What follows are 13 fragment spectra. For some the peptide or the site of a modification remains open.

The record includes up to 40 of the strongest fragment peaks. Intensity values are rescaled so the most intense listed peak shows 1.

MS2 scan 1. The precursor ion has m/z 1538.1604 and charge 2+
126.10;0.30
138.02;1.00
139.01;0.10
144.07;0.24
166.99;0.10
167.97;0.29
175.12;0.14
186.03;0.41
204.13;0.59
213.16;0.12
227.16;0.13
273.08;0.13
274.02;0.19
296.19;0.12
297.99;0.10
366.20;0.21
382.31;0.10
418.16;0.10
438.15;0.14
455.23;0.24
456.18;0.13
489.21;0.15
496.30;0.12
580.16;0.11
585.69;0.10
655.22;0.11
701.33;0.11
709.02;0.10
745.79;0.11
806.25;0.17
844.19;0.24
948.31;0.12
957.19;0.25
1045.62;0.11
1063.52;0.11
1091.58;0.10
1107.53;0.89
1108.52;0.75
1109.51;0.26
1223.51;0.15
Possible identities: no confident match

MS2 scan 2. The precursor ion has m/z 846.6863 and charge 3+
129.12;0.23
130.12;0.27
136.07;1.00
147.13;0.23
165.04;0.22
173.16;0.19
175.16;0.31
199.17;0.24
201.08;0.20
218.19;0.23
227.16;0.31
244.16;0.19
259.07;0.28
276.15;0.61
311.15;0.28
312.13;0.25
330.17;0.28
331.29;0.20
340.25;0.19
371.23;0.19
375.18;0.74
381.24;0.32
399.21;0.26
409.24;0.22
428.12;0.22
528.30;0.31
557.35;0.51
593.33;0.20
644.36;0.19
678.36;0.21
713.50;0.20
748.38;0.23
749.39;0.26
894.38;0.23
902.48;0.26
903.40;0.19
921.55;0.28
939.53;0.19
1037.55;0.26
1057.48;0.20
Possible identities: unknown

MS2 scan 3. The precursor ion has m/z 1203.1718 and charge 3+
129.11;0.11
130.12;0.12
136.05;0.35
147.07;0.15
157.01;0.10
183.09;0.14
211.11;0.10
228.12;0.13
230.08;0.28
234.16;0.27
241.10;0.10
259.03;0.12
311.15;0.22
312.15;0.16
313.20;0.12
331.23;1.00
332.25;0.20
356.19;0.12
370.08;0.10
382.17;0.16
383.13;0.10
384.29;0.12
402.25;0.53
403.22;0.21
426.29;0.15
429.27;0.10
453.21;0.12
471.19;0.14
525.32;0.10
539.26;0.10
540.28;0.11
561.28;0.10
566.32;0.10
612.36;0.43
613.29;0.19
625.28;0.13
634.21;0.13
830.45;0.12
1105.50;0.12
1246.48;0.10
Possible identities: unidentified

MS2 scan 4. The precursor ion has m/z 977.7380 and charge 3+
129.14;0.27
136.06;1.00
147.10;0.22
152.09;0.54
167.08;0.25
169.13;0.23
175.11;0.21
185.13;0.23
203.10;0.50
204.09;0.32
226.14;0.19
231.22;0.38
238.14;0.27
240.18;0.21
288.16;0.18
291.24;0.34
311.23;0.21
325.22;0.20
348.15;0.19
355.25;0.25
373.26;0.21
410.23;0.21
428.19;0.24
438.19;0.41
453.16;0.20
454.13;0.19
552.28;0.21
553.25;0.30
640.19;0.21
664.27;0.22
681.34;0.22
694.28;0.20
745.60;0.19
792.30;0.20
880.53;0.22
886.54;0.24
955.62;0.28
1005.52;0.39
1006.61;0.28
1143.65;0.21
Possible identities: unidentified

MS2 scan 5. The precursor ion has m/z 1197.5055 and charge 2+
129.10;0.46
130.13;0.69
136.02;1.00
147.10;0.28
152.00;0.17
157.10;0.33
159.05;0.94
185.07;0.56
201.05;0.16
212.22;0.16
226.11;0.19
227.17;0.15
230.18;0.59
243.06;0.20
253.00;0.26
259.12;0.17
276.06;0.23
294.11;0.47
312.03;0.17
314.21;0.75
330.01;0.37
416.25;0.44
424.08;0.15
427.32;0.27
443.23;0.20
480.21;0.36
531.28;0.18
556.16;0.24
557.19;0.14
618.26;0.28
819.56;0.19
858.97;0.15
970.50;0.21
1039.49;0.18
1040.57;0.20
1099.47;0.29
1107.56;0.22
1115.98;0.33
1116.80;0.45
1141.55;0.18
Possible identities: unidentified

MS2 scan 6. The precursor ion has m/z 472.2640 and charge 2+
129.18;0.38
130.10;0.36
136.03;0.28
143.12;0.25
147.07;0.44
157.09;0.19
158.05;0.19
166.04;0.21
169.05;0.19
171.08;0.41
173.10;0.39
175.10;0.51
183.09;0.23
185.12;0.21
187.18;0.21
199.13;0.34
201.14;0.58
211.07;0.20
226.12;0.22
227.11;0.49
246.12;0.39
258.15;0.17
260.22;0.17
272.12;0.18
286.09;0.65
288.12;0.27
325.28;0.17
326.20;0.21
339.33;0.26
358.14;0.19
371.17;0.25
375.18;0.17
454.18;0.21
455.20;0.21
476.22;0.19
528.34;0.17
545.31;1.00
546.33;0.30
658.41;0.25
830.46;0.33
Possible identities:
1. IGDNAGK[Acetyl]VK (0.85)
Matched peaks:
mz,ion
143.12,a2
147.07,y1
171.08,b2
246.12,y2
258.15,a3
286.09,b3
454.18,b5-NH3
528.34,b6
658.41,y6
830.46,y8

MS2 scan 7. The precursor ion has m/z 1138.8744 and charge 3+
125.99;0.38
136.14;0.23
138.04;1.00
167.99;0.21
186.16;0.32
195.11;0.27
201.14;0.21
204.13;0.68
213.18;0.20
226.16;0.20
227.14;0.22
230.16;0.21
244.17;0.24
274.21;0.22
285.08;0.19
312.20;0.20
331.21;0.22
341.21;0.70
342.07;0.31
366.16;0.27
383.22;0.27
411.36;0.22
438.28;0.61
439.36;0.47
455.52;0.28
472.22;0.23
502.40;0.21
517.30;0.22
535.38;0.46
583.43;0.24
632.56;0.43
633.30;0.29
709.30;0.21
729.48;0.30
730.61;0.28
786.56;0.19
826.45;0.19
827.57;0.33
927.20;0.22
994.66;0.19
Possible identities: none found

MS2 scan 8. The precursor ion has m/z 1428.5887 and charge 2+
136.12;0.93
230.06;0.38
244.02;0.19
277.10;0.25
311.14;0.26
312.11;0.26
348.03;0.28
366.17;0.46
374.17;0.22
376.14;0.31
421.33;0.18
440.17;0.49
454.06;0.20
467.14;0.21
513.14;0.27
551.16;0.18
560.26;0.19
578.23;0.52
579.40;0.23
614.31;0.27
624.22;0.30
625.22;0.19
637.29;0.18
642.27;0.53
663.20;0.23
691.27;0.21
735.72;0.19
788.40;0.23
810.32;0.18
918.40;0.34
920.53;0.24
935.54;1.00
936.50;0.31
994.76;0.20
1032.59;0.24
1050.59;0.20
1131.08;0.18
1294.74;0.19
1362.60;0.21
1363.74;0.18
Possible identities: none found

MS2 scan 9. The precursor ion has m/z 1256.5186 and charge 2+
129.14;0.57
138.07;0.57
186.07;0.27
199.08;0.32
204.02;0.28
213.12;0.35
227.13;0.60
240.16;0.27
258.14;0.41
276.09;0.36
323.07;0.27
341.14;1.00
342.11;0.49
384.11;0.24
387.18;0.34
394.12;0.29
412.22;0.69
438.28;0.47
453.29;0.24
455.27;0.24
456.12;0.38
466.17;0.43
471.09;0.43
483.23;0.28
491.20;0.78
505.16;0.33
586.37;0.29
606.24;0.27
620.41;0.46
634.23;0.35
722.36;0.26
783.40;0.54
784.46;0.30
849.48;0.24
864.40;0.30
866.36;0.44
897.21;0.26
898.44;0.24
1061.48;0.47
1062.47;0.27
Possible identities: none found

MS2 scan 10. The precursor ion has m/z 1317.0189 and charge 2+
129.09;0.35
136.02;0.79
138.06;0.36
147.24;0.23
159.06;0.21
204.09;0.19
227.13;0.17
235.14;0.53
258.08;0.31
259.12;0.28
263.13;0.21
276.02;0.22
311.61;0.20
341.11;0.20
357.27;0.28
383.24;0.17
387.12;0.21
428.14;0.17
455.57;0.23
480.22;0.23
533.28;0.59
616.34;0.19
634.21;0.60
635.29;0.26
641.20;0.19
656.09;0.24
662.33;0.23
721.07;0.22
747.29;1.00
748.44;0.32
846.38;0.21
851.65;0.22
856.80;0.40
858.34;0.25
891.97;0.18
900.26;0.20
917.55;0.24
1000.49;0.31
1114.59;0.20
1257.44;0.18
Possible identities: unassigned

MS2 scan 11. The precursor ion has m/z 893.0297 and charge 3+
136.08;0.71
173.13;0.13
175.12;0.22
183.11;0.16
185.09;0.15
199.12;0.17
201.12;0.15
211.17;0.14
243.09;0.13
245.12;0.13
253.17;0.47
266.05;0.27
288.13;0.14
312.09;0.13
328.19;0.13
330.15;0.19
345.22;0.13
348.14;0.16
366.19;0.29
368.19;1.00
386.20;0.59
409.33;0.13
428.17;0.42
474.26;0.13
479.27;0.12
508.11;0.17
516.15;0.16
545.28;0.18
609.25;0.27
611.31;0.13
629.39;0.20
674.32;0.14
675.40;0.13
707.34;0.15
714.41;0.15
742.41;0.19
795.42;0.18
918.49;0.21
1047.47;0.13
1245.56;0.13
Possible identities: not identified

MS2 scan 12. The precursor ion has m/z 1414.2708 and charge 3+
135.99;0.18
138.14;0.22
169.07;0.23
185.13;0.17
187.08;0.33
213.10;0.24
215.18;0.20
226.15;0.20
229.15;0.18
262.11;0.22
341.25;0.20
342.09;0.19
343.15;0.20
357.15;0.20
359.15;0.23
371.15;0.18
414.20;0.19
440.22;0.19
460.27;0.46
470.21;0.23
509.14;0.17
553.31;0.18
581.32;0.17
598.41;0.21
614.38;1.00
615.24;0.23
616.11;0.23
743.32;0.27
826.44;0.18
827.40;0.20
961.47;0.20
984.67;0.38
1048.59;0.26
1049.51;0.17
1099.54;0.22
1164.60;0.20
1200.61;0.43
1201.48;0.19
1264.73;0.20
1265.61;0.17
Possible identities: unknown

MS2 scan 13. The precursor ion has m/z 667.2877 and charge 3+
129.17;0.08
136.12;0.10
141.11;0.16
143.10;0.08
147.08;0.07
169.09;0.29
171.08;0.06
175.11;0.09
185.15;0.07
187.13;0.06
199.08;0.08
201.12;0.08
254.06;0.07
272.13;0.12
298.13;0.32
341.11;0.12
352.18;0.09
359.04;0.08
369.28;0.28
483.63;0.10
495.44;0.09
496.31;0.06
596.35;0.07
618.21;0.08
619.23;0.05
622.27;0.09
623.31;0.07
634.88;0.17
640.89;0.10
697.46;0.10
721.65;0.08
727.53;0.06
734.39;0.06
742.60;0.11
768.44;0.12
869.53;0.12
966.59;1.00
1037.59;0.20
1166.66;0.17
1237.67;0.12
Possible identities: no confident match

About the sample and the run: Organism: Mus musculus. The instrument in this experiment was Orbitrap Fusion Lumos. Fragment m/z values are accurate only to about 0.5.